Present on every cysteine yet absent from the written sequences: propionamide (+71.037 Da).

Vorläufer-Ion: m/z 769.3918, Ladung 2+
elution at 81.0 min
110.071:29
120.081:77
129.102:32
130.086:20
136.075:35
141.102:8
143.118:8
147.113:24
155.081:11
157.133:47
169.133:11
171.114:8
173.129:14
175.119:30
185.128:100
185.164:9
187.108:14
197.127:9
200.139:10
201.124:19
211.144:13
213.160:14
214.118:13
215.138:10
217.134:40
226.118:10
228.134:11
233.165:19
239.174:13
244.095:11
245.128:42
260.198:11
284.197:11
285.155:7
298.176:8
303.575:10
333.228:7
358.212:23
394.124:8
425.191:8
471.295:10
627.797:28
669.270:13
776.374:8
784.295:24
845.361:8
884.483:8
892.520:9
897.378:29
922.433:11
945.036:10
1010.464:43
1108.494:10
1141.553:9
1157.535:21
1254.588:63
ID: ALVPFLLDEDYDK (99%)
Share of listed intensity explained: 66% | Order taken from the database: A1-L2, E9-D12
Fragment annotation: imm(F) 120.081; y1-H2O 129.102; y1-NH3 130.086; imm(Y) 136.075; y1 147.113; a2 157.133; int. VP-CO 169.133; b2 185.128; int. LV-CO 185.164; int. VP 197.127; int. LV 213.160; int. PF-CO 217.134; int. PF 245.128; b3 284.197; int. PFL 358.212; int. DYD 394.124; int. PFLL 471.295; y10++ 627.797; y5 669.270; y6 784.295; y7 897.378; y8 1010.464; y9 1157.535; y10 1254.588

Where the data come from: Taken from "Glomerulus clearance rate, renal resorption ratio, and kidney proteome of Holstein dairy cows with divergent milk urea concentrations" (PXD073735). The sample originates from Bos taurus. Experimental condition: strain: German Holstein; material: kidney cortex and medulla; medium: total mixed ration, 15% crude protein. Protease: trypsin. Instrument | Q Exactive HF.